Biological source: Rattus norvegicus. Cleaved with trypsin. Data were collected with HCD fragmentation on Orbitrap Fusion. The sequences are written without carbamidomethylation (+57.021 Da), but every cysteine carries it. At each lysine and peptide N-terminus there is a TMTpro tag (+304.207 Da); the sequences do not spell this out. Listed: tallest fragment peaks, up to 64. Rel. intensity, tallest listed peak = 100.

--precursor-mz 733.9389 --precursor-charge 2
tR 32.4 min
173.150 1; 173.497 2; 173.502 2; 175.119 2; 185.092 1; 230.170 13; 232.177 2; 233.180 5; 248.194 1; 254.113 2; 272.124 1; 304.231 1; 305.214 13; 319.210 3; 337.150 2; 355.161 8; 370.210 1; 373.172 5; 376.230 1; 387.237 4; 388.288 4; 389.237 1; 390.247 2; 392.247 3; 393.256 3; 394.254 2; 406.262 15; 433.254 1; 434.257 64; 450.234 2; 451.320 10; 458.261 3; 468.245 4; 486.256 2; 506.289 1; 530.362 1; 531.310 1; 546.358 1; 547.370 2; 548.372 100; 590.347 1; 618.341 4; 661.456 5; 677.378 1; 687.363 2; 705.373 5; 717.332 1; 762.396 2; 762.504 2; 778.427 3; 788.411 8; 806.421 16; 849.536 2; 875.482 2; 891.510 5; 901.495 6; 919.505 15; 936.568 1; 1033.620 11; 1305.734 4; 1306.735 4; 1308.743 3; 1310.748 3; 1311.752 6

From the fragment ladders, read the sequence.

The precursor has m/z 733.9389 and charge 2+, which gives a neutral mass of 1465.863 Da.

The y ions, taken from the C-terminus, build up from water plus a proton (19.018):
y1 451.320: +432.302 = K(+304.21)
y2 548.372: +97.052 = P
y3 661.456: +113.084 = L/I
y4 762.504: +101.048 = T
y5 849.536: +87.032 = S
y6 936.568: +87.032 = S
y7 1033.620: +97.052 = P
Last y ion to MH+: 433.25 = E with the terminal +304.21

Stepping through the b ions from the N-terminus, beginning from a proton (1.007):
b1 434.257: +433.250 = E with the terminal +304.21
b2 531.310: +97.053 = P
b3 618.341: +87.031 = S
b4 705.373: +87.032 = S
b5 806.421: +101.048 = T
b6 919.505: +113.084 = L/I
Gap from the last b ion to MH+ - H2O: 529.35 = perhaps K(+304.21) + P (order unknown)

The sequence assigned to this spectrum is EPSSTIPK, and its computed mass is 1465.864 Da. These steps cannot tell L from I.

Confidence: confident, 99%
Ion assignments:
int PS: 185.092
int PSS-18: 254.113
int PSS: 272.124
tag ion: 305.214
int PSST: 373.172
a1: 406.262
b1: 434.257
y1: 451.320
int PSSTI: 486.256
y2-18: 530.362
b2: 531.310
y2: 548.372
a3: 590.347
b3: 618.341
y3: 661.456
a4: 677.378
b4-18: 687.363
b4: 705.373
y4: 762.504
a5: 778.427
b5-18: 788.411
b5: 806.421
y5: 849.536
a6: 891.510
b6-18: 901.495
b6: 919.505
y6: 936.568
y7: 1033.620